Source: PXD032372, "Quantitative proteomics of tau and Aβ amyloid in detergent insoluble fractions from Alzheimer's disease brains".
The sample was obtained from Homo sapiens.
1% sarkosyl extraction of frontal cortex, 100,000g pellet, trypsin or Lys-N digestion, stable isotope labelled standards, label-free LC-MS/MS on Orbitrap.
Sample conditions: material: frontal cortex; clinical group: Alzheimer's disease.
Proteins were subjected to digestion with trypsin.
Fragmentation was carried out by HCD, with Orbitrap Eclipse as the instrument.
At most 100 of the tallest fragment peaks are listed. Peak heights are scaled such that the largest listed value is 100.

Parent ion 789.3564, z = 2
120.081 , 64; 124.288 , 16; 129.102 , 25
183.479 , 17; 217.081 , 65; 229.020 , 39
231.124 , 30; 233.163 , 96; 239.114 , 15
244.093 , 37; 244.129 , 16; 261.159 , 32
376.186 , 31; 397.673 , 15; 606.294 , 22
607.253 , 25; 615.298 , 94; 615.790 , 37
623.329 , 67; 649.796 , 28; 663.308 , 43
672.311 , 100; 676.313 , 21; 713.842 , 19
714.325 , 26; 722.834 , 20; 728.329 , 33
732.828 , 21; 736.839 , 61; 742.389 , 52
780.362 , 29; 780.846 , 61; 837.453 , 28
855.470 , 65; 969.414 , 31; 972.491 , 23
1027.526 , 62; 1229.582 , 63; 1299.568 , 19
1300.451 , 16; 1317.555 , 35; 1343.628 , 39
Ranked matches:
1. LFDKHTLGDSDNES, probability 99%
Modifications: none
Formula: C66H100N18O27
Theoretical neutral mass: 1576.7005 Da
Precursor error: -1.4 ppm
Matched intensity: 76%
Fragment assignments: [(1317.555, "y12"), (732.828, "y13 2+"), (261.159, "b2"), (376.186, "b3"), (742.389, "b6"), (855.470, "b7"), (1027.526, "b9"), (1229.582, "b11"), (615.298, "b11 2+"), (1343.628, "b12"), (672.311, "b12 2+"), (736.839, "b13 2+"), (217.081, "y2-H2O"), (1299.568, "y12-H2O"), (623.329, "b5-H2O"), (837.453, "b7-H2O"), (606.294, "b11-H2O 2+"), (663.308, "b12-H2O 2+"), (728.329, "b13-NH3 2+"), (233.163, "a2"), (780.362, "precursor-H2O 2+"), (780.846, "precursor-NH3 2+"), (239.114, "internal HT"), (244.093, "internal NE"), (244.129, "internal DK"), (120.081, "immonium F")]